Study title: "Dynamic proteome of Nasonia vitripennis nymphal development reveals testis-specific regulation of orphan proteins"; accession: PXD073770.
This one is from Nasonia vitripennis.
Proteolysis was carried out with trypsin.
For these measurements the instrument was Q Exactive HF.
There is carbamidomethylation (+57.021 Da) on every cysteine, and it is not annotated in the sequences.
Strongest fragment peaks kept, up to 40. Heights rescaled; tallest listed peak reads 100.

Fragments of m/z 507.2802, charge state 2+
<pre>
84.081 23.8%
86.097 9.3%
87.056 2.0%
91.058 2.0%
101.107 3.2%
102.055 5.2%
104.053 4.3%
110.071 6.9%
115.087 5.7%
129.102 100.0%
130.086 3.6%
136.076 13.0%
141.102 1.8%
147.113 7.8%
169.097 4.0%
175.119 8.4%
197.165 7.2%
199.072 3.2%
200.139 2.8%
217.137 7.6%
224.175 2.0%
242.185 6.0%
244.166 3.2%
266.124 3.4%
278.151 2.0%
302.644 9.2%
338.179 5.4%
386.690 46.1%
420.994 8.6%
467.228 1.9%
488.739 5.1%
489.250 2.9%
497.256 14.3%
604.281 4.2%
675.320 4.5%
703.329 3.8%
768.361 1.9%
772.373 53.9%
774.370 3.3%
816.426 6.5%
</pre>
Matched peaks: 84.081 -> Imm-K-NH3, 86.097 -> Imm-L/I, 101.107 -> a1, 102.055 -> Imm-E, 110.071 -> Imm-H, 136.076 -> Imm-Y, 141.102 -> int PA-CO, 169.097 -> int PA, 175.119 -> y1, 224.175 -> b2-H2O, 242.185 -> b2, 302.644 -> y4(2+), 338.179 -> y2, 386.690 -> y6(2+), 467.228 -> y3, 604.281 -> y4, 675.320 -> y5, 772.373 -> y6
Proposed peptide: KIPAHEYR
Posterior probability: 99%
Explained intensity: 51%
Bonds covered: 6 of 7
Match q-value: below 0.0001
Precursor neutral mass: 1012.546 Da
Order not shown by the fragments: K1-I2